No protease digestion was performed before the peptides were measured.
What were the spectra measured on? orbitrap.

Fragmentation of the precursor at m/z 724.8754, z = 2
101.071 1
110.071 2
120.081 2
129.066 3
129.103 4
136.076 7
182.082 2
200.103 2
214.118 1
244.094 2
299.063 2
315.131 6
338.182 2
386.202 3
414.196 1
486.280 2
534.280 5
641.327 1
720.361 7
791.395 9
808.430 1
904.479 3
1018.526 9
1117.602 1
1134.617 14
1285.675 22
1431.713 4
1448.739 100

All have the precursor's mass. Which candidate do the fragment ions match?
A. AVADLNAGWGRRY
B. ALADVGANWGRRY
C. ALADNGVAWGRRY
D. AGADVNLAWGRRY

Answer: D
The matched b and y ions number 2 for A, 2 for B, 4 for C and 9 for D.

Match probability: 99%
Peaks accounted for:
101.07  a_2
129.07  b_2
136.08  immonium Y
182.08  y_1
200.10  b_3
244.09  int GAD
315.13  b_4
338.18  y_2
386.20  a_5
414.20  b_5
534.28  y_4-NH3
641.33  b_7
720.36  y_5-NH3
791.40  y_6-NH3
808.43  y_6
904.48  y_7-NH3
1018.53  y_8-NH3
1117.60  y_9-NH3
1134.62  y_9
1448.74  precursor